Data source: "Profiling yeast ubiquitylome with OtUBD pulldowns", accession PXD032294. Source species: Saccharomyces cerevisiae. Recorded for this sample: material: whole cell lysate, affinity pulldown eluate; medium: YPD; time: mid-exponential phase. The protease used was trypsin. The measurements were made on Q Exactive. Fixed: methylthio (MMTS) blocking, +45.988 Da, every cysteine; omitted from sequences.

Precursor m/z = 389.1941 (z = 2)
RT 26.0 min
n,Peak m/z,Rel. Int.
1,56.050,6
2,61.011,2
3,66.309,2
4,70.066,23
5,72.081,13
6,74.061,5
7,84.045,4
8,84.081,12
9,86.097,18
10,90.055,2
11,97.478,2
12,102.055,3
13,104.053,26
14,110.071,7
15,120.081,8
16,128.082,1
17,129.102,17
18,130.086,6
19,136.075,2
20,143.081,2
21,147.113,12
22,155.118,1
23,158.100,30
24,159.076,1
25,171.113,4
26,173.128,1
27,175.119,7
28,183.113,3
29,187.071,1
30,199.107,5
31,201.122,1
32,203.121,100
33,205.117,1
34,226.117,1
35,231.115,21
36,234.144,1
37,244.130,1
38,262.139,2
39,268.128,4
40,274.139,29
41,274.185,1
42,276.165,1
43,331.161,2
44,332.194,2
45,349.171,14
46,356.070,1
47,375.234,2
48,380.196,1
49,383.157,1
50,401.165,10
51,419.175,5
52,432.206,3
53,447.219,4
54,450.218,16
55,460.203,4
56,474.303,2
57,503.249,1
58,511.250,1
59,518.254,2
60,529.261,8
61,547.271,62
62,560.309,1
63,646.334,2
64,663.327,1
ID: MVPTSDK
Match probability: 0.99
Chemical formula: C32H56N8O12S; Calculated mass: 776.3738 Da; Precursor mass error: -0.2 ppm; Intensity explained: 73%; Bond coverage: 6 of 6; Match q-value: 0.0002; Protein: Elongation factor 2 (EFT1, P32324); Organism: Saccharomyces cerevisiae
Ions assigned: 70.066 is imm. P, 72.081 is imm. V, 74.061 is imm. T, 84.081 is imm. K-NH3, 104.053 is imm. M, 129.102 is y1-H2O, 130.086 is y1-NH3, 147.113 is y1, 171.113 is int. PT-CO, 199.107 is int. PT, 203.121 is a2, 231.115 is b2, 244.130 is y2-H2O, 262.139 is y2, 274.139 is y5(2+), 331.161 is y3-H2O, 349.171 is y3, 401.165 is int. PTSD, 432.206 is y4-H2O, 450.218 is y4, 529.261 is y5-H2O, 547.271 is y5, 646.334 is y6